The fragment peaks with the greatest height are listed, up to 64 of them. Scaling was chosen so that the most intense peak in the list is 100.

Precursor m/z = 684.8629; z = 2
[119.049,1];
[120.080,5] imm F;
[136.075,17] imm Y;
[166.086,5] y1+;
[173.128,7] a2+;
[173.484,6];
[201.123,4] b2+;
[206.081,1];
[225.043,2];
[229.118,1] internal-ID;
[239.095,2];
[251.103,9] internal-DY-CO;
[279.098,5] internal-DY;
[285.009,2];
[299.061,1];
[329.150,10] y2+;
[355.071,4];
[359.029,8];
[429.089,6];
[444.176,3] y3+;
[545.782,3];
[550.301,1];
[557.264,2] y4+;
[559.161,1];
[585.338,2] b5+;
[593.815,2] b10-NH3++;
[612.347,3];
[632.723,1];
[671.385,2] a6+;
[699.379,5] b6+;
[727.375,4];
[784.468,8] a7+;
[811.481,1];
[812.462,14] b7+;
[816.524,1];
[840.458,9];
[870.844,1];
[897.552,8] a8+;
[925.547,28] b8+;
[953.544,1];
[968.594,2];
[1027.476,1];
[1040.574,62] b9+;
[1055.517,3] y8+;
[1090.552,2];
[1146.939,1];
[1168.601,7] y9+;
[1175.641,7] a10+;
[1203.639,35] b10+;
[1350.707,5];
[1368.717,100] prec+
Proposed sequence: SLIDRNLIDYF
Est. probability: 0.99
Not ruled out: nothing close
Elemental formula: C63H97N15O19
Theoretical neutral mass: 1367.7085 Da
Backbone bonds with an ion: 8 of 10
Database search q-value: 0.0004
Source protein: Torsin-1A (TOR1A, O14656)
Protein positions: 256-266
Measured neutral mass: 1367.711 Da
Order not shown by the fragments: S1-L2, D4-R5

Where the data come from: Organism of origin: Homo sapiens. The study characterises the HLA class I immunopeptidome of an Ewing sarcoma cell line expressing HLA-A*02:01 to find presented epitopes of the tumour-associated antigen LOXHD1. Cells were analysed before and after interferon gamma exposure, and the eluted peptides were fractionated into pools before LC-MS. The sample: run type: fraction series; strain: SK-N-MC expressing HLA-A*02:01; material: cells; health: Ewing sarcoma; treatment: untreated; extract: HLA class I peptides (bb7.2 immunoprecipitation); fraction: 2. The workflow contained no protease digestion step. Instrument = Orbitrap Fusion.